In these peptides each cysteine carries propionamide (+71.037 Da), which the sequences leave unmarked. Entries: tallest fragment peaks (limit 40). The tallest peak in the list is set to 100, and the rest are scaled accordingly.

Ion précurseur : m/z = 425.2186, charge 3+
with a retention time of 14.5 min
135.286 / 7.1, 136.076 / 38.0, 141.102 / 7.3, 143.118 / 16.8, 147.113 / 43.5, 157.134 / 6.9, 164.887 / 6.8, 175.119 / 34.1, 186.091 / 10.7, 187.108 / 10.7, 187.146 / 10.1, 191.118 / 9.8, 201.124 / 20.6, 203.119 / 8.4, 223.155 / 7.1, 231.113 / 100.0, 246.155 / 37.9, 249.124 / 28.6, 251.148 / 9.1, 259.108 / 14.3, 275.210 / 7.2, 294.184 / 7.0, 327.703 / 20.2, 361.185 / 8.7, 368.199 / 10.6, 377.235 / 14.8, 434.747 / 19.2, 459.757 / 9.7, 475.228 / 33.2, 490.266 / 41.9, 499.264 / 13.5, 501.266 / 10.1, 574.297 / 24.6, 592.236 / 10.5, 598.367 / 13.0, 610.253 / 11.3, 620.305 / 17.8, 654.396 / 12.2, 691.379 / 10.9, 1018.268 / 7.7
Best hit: EFEDVHELKK - 99%
PTMs: none
Precursor error: -0.8 ppm
Neutral mass: 1272.634 Da
Order not fixed by the main ion series: E1-F2, H6-L8
Annotation: 147.113 [y1]; 490.266 [y8-H2O++]; 249.124 [a2]; 327.703 [y5++]; 434.747 [y7++]; 377.235 [y6++]; 259.108 [b2-H2O]; 499.264 [y8++]; 654.396 [y5]; 275.210 [y2]

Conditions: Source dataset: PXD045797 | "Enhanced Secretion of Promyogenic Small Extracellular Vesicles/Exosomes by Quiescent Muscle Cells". The sample material stems from Mus musculus. Recorded for this sample: strain: C2C12A2 myoblast subclone; material: small extracellular vesicles (exosomes) from culture supernatant; extract: ultracentrifugation exosome pellet, SDS-PAGE in-gel trypsin digest. Proteolytic enzyme: trypsin. How were the spectra acquired? On Orbitrap Exploris 240, using HCD.